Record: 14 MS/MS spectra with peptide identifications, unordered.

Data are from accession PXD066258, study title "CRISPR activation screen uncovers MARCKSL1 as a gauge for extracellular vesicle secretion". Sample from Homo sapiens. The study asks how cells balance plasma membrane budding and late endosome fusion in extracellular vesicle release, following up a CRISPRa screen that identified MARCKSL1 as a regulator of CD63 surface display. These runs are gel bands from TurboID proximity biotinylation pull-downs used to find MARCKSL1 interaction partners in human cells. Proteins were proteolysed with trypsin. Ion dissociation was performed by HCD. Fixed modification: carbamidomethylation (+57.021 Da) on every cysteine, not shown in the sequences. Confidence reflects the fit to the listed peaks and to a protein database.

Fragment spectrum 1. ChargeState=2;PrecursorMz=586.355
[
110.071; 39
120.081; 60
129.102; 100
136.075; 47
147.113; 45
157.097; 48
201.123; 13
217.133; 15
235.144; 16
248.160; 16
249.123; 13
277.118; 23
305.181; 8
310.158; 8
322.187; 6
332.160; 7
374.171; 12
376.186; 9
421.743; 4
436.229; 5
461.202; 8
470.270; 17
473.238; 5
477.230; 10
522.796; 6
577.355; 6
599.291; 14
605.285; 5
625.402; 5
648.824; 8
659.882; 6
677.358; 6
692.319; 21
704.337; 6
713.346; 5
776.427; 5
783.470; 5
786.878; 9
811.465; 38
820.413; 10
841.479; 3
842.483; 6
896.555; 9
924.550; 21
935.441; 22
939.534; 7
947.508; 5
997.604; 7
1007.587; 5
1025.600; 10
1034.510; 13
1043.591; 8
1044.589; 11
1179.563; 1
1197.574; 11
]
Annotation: 147.113 -> y1+, 248.160 -> y2+, 625.402 -> b5+, 811.465 -> b7+, 924.550 -> b8+, 1025.600 -> b9+, 129.102 -> y1-H2O+, 1007.587 -> b9-H2O+, 783.470 -> a7+, 896.555 -> a8+, 997.604 -> a9+, 577.355 -> precursor-H2O++
Peptide call: LLRLEGELTK - probable
Modifications: none
Calculated mass: 1170.6972 Da
Share of listed intensity explained: 32%
Bonds covered: 4 of 9

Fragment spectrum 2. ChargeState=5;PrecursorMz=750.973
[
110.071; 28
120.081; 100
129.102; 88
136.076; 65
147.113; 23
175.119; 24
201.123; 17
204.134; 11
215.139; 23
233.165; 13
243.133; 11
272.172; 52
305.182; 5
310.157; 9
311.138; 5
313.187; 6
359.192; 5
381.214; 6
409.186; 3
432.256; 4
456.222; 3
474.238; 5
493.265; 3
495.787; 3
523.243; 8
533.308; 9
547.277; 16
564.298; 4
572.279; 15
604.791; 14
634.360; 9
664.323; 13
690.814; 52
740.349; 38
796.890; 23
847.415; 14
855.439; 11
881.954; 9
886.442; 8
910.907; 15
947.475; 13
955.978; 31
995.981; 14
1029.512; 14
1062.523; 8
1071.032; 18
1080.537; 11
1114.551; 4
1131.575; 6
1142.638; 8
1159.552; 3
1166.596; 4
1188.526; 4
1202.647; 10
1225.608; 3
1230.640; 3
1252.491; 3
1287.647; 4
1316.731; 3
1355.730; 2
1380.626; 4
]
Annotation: 147.113 -> y1+, 204.134 -> y2+, 305.182 -> y3+, 493.265 -> y5+, 564.298 -> y6+, 547.277 -> y11++, 604.791 -> y12++, 1380.626 -> y14+, 690.814 -> y14++, 740.349 -> y15++, 796.890 -> y16++, 847.415 -> y17++, 313.187 -> b3+, 855.439 -> b14++, 955.978 -> b16++, 1029.512 -> b17++, 129.102 -> y1-H2O+, 1071.032 -> b18-H2O++, 215.139 -> int(TL), 243.133 -> int(EL), 110.071 -> immonium H, 120.081 -> immonium F
Peptide call: LAQAWFNTHRELLESNFTLVGDDGTNKEATSTGK - probable
Modifications: none
Calculated mass: 3749.8285 Da
Share of listed intensity explained: 57%
Bonds covered: 14 of 33

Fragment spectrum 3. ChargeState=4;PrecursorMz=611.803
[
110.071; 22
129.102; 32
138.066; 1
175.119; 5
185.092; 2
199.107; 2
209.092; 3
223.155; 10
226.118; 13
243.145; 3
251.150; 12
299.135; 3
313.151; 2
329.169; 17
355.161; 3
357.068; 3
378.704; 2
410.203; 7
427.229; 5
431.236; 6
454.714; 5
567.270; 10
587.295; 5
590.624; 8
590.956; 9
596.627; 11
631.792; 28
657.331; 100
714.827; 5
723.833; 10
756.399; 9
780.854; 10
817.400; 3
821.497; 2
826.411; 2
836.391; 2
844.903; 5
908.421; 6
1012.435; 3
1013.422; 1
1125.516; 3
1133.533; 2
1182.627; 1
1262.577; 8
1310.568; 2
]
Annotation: 175.119 -> y1+, 431.236 -> y3+, 657.331 -> y5+, 329.169 -> y5++, 756.399 -> y6+, 378.704 -> y6++, 1182.627 -> y10+, 251.150 -> b2+, 908.421 -> b7+, 454.714 -> b7++, 1133.533 -> b9+, 567.270 -> b9++, 1262.577 -> b10+, 631.792 -> b10++, 723.833 -> b12++, 780.854 -> b13++, 844.903 -> b14++, 596.627 -> b15+++, 714.827 -> b12-H2O++, 836.391 -> b14-NH3++, 223.155 -> a2+, 185.092 -> int(PS), 226.118 -> int(PQ), 243.145 -> int(NK), 299.135 -> int(PSN), 355.161 -> int(EPQ), 427.229 -> int(PSNK), 110.071 -> immonium H
Peptide call: HLEQRDEPQEPSNKVPEQQR - secure
Modifications: none
Calculated mass: 2443.1840 Da
Share of listed intensity explained: 78%
Bonds covered: 10 of 19

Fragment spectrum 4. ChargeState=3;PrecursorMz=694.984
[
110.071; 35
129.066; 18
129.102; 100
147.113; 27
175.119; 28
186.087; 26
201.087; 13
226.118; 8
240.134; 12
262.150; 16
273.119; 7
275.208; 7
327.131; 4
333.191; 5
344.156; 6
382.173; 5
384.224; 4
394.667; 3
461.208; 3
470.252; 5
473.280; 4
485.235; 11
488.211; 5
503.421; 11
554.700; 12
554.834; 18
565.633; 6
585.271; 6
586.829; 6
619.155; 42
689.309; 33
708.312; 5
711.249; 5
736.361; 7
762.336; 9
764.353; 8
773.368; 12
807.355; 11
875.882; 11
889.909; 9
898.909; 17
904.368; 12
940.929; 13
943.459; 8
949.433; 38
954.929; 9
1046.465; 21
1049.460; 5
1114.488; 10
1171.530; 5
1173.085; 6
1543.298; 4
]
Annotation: 147.113 -> y1+, 333.191 -> y2+, 470.252 -> y3+, 485.235 -> y8++, 898.909 -> y17++, 949.433 -> y18++, 186.087 -> b2+, 344.156 -> b4+, 1114.488 -> b12+, 807.355 -> b17++, 875.882 -> b18++, 129.102 -> y1-H2O+, 889.909 -> y17-H2O++, 940.929 -> y18-NH3++, 327.131 -> b4-NH3+, 689.309 -> precursor-NH3+++, 273.119 -> int(TGN), 110.071 -> immonium H
Peptide call: GQTGNSSRGPGDGGNRDHWK - probable
Modifications: none
Calculated mass: 2081.9376 Da
Share of listed intensity explained: 52%
Bonds covered: 7 of 19

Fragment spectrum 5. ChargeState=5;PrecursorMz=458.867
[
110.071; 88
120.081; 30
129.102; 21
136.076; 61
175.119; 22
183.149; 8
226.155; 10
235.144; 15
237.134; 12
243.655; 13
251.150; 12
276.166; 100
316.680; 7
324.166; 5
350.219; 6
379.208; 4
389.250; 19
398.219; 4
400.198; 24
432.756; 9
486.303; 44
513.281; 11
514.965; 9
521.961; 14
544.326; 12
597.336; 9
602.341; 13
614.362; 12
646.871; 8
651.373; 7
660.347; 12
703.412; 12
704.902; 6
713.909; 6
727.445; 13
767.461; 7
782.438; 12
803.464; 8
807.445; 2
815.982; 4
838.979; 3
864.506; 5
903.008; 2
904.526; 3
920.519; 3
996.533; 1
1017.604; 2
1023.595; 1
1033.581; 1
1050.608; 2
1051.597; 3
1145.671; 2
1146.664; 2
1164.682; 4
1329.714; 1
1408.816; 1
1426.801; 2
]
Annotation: 175.119 -> y1+, 276.166 -> y2+, 389.250 -> y3+, 486.303 -> y4+, 243.655 -> y4++, 614.362 -> y5+, 727.445 -> y6+, 864.506 -> y7+, 432.756 -> y7++, 1050.608 -> y9+, 646.871 -> y11++, 703.412 -> y12++, 767.461 -> y13++, 815.982 -> y14++, 544.326 -> y14+++, 400.198 -> b3+, 513.281 -> b4+, 660.347 -> b5+, 379.208 -> b6++, 1426.801 -> b12+, 713.909 -> b12++, 782.438 -> b13++, 521.961 -> b13+++, 838.979 -> b14++, 903.008 -> b15++, 602.341 -> b15+++, 597.336 -> y5-NH3+, 1033.581 -> y9-NH3+, 1145.671 -> y10-H2O+, 1146.664 -> y10-NH3+, 704.902 -> b12-H2O++, 235.144 -> a2+, 226.155 -> int(PK), 237.134 -> int(VH), 251.150 -> int(HL), 324.166 -> int(SVH), 350.219 -> int(VHL), 398.219 -> int(HLF), 110.071 -> immonium H, 120.081 -> immonium F, 136.076 -> immonium Y
Peptide call: YVHLFPKLELSVHLQPITR - secure
Modifications: none
Calculated mass: 2289.2998 Da
Share of listed intensity explained: 89%
Bonds covered: 14 of 18

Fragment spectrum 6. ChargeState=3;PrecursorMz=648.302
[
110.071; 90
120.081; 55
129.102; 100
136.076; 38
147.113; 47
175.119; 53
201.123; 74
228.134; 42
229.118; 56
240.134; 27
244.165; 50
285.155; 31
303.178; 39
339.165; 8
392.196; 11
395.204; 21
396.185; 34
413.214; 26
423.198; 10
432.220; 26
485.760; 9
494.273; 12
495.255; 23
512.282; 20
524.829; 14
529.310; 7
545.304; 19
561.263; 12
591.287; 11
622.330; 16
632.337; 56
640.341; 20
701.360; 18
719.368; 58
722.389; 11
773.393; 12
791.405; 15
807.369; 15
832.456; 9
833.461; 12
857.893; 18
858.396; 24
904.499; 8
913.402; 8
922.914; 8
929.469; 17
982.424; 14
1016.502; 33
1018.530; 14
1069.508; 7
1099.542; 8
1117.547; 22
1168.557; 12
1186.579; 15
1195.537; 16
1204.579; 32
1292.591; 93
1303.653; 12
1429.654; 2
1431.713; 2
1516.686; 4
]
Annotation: 175.119 -> y1+, 982.424 -> y7+, 1195.537 -> y10+, 1292.591 -> y11+, 1429.654 -> y12+, 1516.686 -> y13+, 807.369 -> y14++, 857.893 -> y15++, 229.118 -> b2+, 913.402 -> y16-H2O++, 201.123 -> a2+, 423.198 -> int(TPSH), 110.071 -> immonium H, 120.081 -> immonium F, 858.396 -> y15++ M+1
Peptide call: VETPSHPGGVSEEFWER - secure
Modifications: none
Calculated mass: 1941.8857 Da
Share of listed intensity explained: 34%
Bonds covered: 8 of 16

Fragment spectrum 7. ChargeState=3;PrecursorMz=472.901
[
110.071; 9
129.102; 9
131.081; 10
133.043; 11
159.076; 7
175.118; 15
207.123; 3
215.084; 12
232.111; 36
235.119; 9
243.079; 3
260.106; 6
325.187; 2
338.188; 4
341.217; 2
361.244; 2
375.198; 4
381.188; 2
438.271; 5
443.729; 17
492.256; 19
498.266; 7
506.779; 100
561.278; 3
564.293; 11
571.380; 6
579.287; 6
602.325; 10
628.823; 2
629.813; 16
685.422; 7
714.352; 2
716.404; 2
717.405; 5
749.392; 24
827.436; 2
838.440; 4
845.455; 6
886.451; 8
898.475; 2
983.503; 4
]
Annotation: 175.118 -> y1+, 375.198 -> y3+, 506.779 -> y9++, 564.293 -> y10++, 629.813 -> y11++, 159.076 -> b2+, 714.352 -> y6-NH3+, 827.436 -> y7-NH3+, 898.475 -> y8-NH3+, 498.266 -> y9-NH3++, 131.081 -> a2+
Peptide call: GTMDPALREAAER - probable
Modifications: none
Calculated mass: 1415.6827 Da
Share of listed intensity explained: 43%
Bonds covered: 5 of 12

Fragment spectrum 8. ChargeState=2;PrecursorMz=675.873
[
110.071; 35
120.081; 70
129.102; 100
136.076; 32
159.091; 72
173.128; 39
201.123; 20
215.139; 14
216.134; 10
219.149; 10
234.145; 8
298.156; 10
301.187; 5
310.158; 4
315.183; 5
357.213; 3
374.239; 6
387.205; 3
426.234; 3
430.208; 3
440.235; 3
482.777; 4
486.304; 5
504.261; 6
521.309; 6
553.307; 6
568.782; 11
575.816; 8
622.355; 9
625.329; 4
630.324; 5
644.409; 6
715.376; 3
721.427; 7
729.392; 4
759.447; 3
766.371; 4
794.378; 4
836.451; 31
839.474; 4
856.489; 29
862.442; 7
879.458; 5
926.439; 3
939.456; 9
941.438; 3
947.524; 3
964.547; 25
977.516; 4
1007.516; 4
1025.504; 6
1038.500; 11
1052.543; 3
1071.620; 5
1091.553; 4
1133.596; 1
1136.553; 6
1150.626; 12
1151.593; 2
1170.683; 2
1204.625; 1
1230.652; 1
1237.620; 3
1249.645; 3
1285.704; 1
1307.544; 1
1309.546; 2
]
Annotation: 374.239 -> y3+, 521.309 -> y4+, 622.355 -> y5+, 721.427 -> y6+, 836.451 -> y7+, 964.547 -> y8+, 482.777 -> y8++, 1150.626 -> y9+, 575.816 -> y9++, 201.123 -> b2+, 387.205 -> b3+, 630.324 -> b5+, 729.392 -> b6+, 977.516 -> b8+, 1091.553 -> b9+, 1204.625 -> b10+, 129.102 -> y1-H2O+, 357.213 -> y3-NH3+, 947.524 -> y8-NH3+, 1133.596 -> y9-NH3+, 173.128 -> a2+, 315.183 -> int(WK), 430.208 -> int(WKD), 120.081 -> immonium F, 159.091 -> immonium W
Peptide call: SLWKDVTFNLK - secure
Modifications: none
Calculated mass: 1349.7343 Da
Share of listed intensity explained: 60%
Bonds covered: 9 of 10

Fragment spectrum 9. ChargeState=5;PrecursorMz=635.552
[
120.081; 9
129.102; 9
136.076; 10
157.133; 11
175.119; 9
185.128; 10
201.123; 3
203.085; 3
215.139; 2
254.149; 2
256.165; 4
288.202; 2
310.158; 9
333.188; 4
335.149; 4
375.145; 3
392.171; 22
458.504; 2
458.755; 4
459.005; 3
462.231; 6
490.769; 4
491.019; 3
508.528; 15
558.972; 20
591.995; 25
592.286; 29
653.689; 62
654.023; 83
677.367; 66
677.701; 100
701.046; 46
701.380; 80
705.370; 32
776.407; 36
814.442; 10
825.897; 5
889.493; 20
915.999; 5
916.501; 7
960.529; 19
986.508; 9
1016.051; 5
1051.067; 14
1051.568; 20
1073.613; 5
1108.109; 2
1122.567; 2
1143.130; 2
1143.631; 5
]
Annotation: 175.119 -> y1+, 335.149 -> y2+, 392.171 -> y3+, 592.286 -> y5+, 705.370 -> y6+, 776.407 -> y7+, 889.493 -> y8+, 960.529 -> y9+, 1073.613 -> y10+, 558.972 -> b17+++, 591.995 -> b18+++, 915.999 -> b19++, 653.689 -> b20+++, 677.367 -> b21+++, 1051.067 -> b22++, 701.046 -> b22+++, 1143.130 -> b24++, 375.145 -> y3-NH3+, 157.133 -> int(AI-CO), 185.128 -> int(AI), 201.123 -> int(LS), 215.139 -> int(TL), 256.165 -> int(AAI), 654.023 -> b20+++ M+1, 677.701 -> b21+++ M+1, 701.380 -> b22+++ M+1, 916.501 -> b19++ M+1, 1051.568 -> b22++ M+1, 1143.631 -> b24++ M+1
Peptide call: GRVRPGETLLIHSGSGGVGQAAIAIALSLGCR - probable
Modifications: only the fixed ones
Calculated mass: 3172.7251 Da
Share of listed intensity explained: 86%
Bonds covered: 14 of 31

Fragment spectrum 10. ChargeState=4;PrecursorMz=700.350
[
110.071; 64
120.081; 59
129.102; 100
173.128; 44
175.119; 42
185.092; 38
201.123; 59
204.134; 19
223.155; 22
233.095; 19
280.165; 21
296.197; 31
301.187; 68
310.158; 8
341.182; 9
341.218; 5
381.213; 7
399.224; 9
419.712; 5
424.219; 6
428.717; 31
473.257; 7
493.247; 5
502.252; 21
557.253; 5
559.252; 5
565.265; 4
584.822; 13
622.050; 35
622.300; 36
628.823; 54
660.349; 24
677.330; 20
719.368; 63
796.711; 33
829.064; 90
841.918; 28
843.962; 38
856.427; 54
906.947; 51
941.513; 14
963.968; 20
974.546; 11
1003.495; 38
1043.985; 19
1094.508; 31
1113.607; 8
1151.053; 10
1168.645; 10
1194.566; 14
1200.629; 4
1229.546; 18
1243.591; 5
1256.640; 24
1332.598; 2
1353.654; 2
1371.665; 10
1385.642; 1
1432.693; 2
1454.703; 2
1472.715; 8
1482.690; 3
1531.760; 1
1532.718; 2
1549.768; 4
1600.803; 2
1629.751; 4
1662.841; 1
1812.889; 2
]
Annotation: 175.119 -> y1+, 719.368 -> y6+, 856.427 -> y7+, 428.717 -> y7++, 1003.495 -> y8+, 502.252 -> y8++, 1256.640 -> y11+, 628.823 -> y11++, 1371.665 -> y12+, 1472.715 -> y13+, 1600.803 -> y14+, 1812.889 -> y16+, 906.947 -> y16++, 963.968 -> y17++, 1043.985 -> y18++, 1094.508 -> y19++, 1151.053 -> y20++, 1194.566 -> y21++, 796.711 -> y21+++, 829.064 -> y22+++, 622.050 -> y22++++, 201.123 -> b2+, 419.712 -> y7-H2O++, 493.247 -> y8-H2O++, 1353.654 -> y12-H2O+, 677.330 -> y12-H2O++, 1454.703 -> y13-H2O+, 296.197 -> b3-H2O+, 173.128 -> a2+, 185.092 -> int(PS), 341.182 -> int(PDK), 399.224 -> int(PSLT), 557.253 -> int(PDKTD), 559.252 -> int(PSLTC), 110.071 -> immonium H, 120.081 -> immonium F, 622.300 -> y22++++ M+1
Peptide call: LSIPSLTCNPDKTDGPVFHSNTLER - secure
Modifications: only the fixed ones
Calculated mass: 2797.3705 Da
Share of listed intensity explained: 68%
Bonds covered: 16 of 24

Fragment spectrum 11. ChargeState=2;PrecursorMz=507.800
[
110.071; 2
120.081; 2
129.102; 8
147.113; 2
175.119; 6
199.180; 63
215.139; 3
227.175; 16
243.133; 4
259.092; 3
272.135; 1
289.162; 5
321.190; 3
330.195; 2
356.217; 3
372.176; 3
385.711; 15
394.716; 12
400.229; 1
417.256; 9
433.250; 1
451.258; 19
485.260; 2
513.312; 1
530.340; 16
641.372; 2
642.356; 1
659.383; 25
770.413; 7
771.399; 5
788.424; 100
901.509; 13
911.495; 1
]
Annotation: 175.119 -> y1+, 289.162 -> y2+, 417.256 -> y3+, 530.340 -> y4+, 659.383 -> y5+, 330.195 -> y5++, 788.424 -> y6+, 394.716 -> y6++, 901.509 -> y7+, 451.258 -> y7++, 227.175 -> b2+, 356.217 -> b3+, 485.260 -> b4+, 272.135 -> y2-NH3+, 400.229 -> y3-NH3+, 513.312 -> y4-NH3+, 641.372 -> y5-H2O+, 642.356 -> y5-NH3+, 321.190 -> y5-H2O++, 770.413 -> y6-H2O+, 771.399 -> y6-NH3+, 385.711 -> y6-H2O++, 199.180 -> a2+, 215.139 -> int(IE-CO), 243.133 -> int(IE), 259.092 -> int(EE), 372.176 -> int(IEE)
Peptide call: LIEELKNR - secure
Modifications: none
Calculated mass: 1013.5869 Da
Share of listed intensity explained: 96%
Bonds covered: 7 of 7

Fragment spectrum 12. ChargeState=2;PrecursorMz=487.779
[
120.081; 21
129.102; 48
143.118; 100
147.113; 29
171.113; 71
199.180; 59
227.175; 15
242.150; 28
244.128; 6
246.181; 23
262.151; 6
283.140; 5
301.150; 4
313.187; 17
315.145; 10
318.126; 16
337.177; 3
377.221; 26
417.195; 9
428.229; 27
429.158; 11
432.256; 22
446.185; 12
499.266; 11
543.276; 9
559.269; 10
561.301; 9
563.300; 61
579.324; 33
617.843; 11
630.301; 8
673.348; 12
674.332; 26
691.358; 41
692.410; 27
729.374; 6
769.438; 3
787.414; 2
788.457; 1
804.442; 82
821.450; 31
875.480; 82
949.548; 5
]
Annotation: 147.113 -> y1+, 246.181 -> y2+, 377.221 -> y3+, 563.300 -> y4+, 691.358 -> y5+, 804.442 -> y6+, 875.480 -> y7+, 171.113 -> b2+, 729.374 -> b6+, 129.102 -> y1-H2O+, 674.332 -> y5-NH3+, 787.414 -> y6-NH3+, 143.118 -> a2+, 242.150 -> int(LQ), 313.187 -> int(ALQ), 315.145 -> int(QW), 318.126 -> int(WM), 417.195 -> int(WMV), 428.229 -> int(LQW), 446.185 -> int(QWM), 499.266 -> int(ALQW), 559.269 -> int(LQWM)
Peptide call: VALQWMVK - secure
Modifications: none
Calculated mass: 973.5419 Da
Share of listed intensity explained: 71%
Bonds covered: 7 of 7

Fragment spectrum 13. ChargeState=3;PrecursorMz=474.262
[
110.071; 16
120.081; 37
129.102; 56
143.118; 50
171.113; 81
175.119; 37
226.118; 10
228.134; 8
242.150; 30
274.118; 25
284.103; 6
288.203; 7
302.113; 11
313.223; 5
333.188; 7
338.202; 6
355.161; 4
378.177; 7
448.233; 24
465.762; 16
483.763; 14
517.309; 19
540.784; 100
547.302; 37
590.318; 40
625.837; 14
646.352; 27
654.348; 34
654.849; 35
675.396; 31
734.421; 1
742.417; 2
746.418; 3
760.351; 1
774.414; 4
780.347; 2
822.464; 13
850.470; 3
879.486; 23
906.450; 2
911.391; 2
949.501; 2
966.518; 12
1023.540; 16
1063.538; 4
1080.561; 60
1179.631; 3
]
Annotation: 175.119 -> y1+, 288.203 -> y2+, 448.233 -> y3+, 547.302 -> y4+, 675.396 -> y5+, 338.202 -> y5++, 822.464 -> y6+, 879.486 -> y7+, 966.518 -> y8+, 483.763 -> y8++, 1023.540 -> y9+, 1080.561 -> y10+, 540.784 -> y10++, 1179.631 -> y11+, 590.318 -> y11++, 625.837 -> y12++, 654.348 -> y13++, 171.113 -> b2+, 242.150 -> b3+, 949.501 -> y8-NH3+, 1063.538 -> y10-NH3+, 143.118 -> a2+, 228.134 -> int(GAV), 120.081 -> immonium F, 654.849 -> y13++ M+1
Peptide call: LGAVGGSGFKVCLR - secure
Modifications: only the fixed ones
Calculated mass: 1419.7657 Da
Share of listed intensity explained: 76%
Bonds covered: 13 of 13

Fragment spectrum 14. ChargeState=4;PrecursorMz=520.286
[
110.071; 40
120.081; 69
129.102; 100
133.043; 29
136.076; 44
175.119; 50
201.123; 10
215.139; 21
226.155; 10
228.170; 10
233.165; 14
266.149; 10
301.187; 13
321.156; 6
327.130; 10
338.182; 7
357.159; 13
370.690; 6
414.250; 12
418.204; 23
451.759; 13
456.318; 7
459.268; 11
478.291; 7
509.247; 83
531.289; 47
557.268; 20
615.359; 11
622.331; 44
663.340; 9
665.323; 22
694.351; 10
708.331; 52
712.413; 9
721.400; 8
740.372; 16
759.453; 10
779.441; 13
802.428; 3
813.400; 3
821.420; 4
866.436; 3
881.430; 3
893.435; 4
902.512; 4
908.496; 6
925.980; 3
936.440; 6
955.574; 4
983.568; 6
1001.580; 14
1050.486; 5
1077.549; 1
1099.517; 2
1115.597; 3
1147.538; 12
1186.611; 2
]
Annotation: 175.119 -> y1+, 338.182 -> y2+, 509.247 -> y4+, 622.331 -> y5+, 721.400 -> y6+, 881.430 -> y7+, 1077.549 -> y9+, 902.512 -> b8+, 451.759 -> b8++, 1001.580 -> b9+, 321.156 -> y2-NH3+, 983.568 -> b9-H2O+, 215.139 -> a2+, 357.159 -> int(PVC), 110.071 -> immonium H, 133.043 -> immonium C(cam), 136.076 -> immonium Y
Peptide call: ELPKVPTHVPVCVLGNYR - probable
Modifications: only the fixed ones
Calculated mass: 2077.1143 Da
Share of listed intensity explained: 39%
Bonds covered: 8 of 17